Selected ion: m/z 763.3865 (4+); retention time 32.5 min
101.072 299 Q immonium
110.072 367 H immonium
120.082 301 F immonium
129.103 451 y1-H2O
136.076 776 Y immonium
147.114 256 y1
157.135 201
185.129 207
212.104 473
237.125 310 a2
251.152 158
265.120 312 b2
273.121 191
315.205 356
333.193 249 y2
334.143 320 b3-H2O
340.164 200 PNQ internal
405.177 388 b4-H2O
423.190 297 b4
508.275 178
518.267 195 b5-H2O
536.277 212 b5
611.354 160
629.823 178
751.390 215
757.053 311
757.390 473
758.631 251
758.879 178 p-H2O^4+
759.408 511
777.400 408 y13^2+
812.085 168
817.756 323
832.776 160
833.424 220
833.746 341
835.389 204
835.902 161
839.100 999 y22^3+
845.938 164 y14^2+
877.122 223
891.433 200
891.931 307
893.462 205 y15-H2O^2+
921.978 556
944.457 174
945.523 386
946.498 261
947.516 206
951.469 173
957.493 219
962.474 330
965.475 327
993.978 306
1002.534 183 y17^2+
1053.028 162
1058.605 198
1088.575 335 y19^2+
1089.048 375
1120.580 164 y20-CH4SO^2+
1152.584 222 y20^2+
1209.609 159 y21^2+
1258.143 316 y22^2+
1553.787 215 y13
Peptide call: YTSALPNQGDLSLHPIGTGPFM(ox)FKEWK (fairly high, 90%)
Chemical formula: C141H208N34O40S
Theoretical neutral mass: 3049.5008 Da
Precursor mass error: +5.3 ppm
Explained intensity: 46%
Bond coverage: 11 of 26
Neutral mass: 3049.517 Da
Order taken from the database: Y1-T2, S3-A4, G9-D10, L11-L13, P15-E25

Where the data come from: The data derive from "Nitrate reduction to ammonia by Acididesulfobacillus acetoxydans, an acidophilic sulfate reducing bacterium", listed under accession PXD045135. The sample originates from Acididesulfobacillus acetoxydans. Recorded for this sample: strain: DSM 29876; material: cells; medium: anoxic basal medium with glycerol and yeast extract; time: mid-exponential phase; treatment: nitrate as electron acceptor (20 mM nitrate). Enzyme: trypsin. Instrument and fragmentation method: Orbitrap Exploris 480, HCD.